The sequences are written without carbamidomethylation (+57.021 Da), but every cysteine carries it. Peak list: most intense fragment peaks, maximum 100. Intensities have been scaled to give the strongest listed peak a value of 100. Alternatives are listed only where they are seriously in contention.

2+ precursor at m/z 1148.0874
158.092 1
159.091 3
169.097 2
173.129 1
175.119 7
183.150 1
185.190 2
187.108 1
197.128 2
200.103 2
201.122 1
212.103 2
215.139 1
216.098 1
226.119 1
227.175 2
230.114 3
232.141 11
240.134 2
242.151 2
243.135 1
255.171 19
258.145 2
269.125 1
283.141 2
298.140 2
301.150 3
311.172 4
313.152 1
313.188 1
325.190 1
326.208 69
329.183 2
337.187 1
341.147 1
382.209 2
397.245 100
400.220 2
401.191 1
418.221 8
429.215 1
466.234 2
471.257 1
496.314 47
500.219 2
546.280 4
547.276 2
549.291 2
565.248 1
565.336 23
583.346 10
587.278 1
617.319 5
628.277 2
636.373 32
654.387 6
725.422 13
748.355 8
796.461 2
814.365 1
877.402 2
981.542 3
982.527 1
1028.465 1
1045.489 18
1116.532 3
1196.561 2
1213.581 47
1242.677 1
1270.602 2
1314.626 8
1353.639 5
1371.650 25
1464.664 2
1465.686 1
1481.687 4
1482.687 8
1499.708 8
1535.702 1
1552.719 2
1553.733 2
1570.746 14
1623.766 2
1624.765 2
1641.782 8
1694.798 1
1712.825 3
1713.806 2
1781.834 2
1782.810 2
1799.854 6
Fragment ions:
158.092 → y_1-NH3
159.091 → imm W
169.097 → PA internal
175.119 → y_1
187.108 → VS internal
200.103 → AQ internal
212.103 → SAA-H2O internal
227.175 → a_2
230.114 → SAA internal
232.141 → y_2
240.134 → APA internal
242.151 → AAV internal
255.171 → b_2
258.145 → AVS internal
298.140 → PAE internal
301.150 → SAAA internal
326.208 → b_3
329.183 → AAVS internal
337.187 → PAPA internal
397.245 → b_4
401.191 → y_3-NH3
418.221 → y_3
466.234 → PAPAE internal
496.314 → b_5
500.219 → PAEMA internal
546.280 → y_4
565.336 → b_6-H2O
583.346 → b_6
617.319 → y_5
628.277 → PAEMAQ internal
636.373 → b_7-H2O
654.387 → b_7
725.422 → b_8
748.355 → y_6
796.461 → b_9
877.402 → y_7
981.542 → b_11
1028.465 → y_9-NH3
1045.489 → y_9
1116.532 → y_10
1196.561 → y_11-NH3
1213.581 → y_11
1314.626 → y_12
1353.639 → y_13-H2O
1371.650 → y_13
1481.687 → y_14-H2O
1482.687 → y_14-NH3
1499.708 → y_14
1553.733 → y_15-NH3
1570.746 → y_15
1623.766 → y_16-H2O
1624.765 → y_16-NH3
1641.782 → y_16
1694.798 → y_17-H2O
1712.825 → y_17
1781.834 → y_18-H2O
1799.854 → y_18
Interpretation: [Formyl]-IIAAVSAAAQGTPAPAEMAQWGR, fairly high, 90%
Molecular formula: C100H159N29O31S | Precursor error: +5.4 ppm | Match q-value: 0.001 | Taxon: Nitrospira moscoviensis | Observed mass: 2294.160 Da

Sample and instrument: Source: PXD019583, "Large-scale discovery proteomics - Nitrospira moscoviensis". Sample from Nitrospira moscoviensis. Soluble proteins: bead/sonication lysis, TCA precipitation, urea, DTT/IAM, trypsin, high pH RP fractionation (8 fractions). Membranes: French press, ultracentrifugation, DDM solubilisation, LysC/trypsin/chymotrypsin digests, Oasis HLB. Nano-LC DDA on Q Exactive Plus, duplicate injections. Sample conditions: strain: M-1; genome: NZ_CP011801.1; material: cells; medium: NOB mineral salts medium with nitrite; setting: membrane bioreactor, steady state; extract: membrane protein fraction (DDM solubilised). Digestion: trypsin.